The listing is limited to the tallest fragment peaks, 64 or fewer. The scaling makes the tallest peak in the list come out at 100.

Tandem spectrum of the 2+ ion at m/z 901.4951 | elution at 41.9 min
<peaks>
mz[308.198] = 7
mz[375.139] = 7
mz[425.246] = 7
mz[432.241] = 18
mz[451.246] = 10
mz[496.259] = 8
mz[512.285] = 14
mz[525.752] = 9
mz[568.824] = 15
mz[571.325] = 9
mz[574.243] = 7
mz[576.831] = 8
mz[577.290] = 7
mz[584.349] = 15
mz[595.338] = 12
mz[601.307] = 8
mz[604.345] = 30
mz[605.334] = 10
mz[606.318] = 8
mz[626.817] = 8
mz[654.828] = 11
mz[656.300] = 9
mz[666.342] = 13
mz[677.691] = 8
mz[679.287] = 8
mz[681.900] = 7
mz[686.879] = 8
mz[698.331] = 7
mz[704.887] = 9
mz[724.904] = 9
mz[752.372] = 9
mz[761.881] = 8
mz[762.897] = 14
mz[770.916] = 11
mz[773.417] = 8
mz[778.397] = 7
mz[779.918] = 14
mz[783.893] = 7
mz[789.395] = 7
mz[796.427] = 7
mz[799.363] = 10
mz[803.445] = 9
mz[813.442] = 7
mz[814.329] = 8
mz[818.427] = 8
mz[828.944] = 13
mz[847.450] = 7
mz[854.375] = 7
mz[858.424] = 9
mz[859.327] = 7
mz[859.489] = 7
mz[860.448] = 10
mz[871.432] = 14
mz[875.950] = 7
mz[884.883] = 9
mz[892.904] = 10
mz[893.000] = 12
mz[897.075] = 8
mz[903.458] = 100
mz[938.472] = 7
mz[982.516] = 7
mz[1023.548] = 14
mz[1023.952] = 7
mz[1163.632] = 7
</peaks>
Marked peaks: y4 at 432.241, y6 +AY at 666.342, b10 at 1023.548, b10(2+) at 512.285, b11(2+) +L at 568.824, b12(2+) +A at 604.345, b15(2+) +YGL at 770.916, y5-18 at 577.290, b12-18(2+) at 595.338
Sequence: RIVNEPTAAALAYGLDK
Confidence: good, 90%
Not ruled out: nothing close
PTMs: none
Chemical formula: C80H132N22O25
Calculated monoisotopic mass: 1800.9734 Da
Precursor error: +1.2 ppm
Matched intensity: 19%
Backbone bonds with an ion: 5 of 16
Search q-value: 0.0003
Organism: Phocaeicola dorei
Measured neutral mass: 1800.976 Da

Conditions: The biological material was derived from Phocaeicola dorei CL02T00C15. The sample: strain: CL02T00C15; medium: SAB+ broth. The digest was prepared with trypsin. Measurements were performed with timsTOF Pro as the instrument.